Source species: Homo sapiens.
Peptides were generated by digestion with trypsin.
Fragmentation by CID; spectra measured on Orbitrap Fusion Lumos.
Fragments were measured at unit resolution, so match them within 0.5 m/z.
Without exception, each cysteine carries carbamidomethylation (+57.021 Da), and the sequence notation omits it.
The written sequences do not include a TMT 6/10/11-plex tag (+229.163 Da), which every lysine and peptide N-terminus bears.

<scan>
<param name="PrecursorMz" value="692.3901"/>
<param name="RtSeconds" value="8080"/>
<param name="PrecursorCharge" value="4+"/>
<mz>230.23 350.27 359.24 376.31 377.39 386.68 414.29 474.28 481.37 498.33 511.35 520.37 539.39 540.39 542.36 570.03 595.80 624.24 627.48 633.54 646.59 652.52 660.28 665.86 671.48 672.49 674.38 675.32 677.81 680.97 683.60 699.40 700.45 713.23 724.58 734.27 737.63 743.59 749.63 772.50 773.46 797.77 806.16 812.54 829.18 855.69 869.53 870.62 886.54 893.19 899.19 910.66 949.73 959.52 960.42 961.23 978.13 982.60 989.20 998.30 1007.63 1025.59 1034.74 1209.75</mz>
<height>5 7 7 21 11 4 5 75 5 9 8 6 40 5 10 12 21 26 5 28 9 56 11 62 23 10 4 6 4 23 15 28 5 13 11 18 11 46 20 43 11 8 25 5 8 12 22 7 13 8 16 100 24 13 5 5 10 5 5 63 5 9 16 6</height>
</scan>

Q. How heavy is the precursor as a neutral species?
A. (m/z − 1.00728) × 4 = 2765.531 Da.

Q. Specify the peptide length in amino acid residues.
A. 20 residues.

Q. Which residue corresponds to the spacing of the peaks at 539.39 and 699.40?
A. Subtraction gives 160.01, which matches the residue mass of cysteine (C) with carbamidomethylation (160.03).

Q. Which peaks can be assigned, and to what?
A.
350.27 → y3 2+
359.24 → y1-NH3
376.31 → y1
414.29 → b2
539.39 → y2
540.39 → y2 iso1
542.36 → b3
595.80 → b14 3+
633.54 → y14 3+ or b15 3+
652.52 → b16 3+
665.86 → y15 3+
671.48 → b4
672.49 → b4 iso1
699.40 → y3
700.45 → y3 iso1
743.59 → b18 3+
749.63 → y10 2+
772.50 → b5
773.46 → b5 iso1
806.16 → y11 2+
812.54 → y4
829.18 → b13 2+
855.69 → y12 2+
869.53 → y5 or b6
893.19 → b14 2+
899.19 → y13 2+
949.73 → y14 2+ or b15 2+
978.13 → b16 2+
982.60 → y6
989.20 → y15-H2O 2+
998.30 → y15 2+
1025.59 → b17-H2O 2+
1034.74 → b17 2+

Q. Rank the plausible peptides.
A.
1. ALQETPTSVLLHHQIGLCYK [near certain]

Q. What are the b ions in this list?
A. b2, b3, b4, b5, b13, b14, b16, b17 and b18.